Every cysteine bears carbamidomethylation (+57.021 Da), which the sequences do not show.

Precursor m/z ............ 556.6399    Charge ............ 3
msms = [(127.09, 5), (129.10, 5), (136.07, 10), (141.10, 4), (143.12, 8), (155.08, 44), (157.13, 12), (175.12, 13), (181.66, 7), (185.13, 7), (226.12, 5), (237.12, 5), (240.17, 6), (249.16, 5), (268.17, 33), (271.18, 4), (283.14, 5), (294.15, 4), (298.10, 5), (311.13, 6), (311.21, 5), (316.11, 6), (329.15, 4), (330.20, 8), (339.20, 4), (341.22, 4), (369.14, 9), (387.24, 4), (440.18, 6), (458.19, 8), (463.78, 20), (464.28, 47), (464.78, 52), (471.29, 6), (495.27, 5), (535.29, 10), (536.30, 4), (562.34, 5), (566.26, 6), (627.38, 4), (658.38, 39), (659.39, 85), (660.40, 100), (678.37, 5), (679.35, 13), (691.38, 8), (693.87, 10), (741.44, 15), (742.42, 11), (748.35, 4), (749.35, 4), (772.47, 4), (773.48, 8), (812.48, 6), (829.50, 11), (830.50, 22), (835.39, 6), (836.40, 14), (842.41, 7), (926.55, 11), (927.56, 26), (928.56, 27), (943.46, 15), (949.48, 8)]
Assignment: LAQPQGAW(kyn)APFRPPK 35%
Identified fragments: y6 at 741.44; a2 at 157.13; b2 at 185.13; y7 at 812.48; y12^2 at 678.37; y4^2 at 249.16; y1-18 at 129.10; y13^3 at 495.27; y3 at 341.22

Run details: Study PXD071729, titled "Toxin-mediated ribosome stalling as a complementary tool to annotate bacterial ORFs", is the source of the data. The sample analysed here came from Mycobacterium tuberculosis H37Rv. enzyme=trypsin. Mass spectrometer: Orbitrap Eclipse.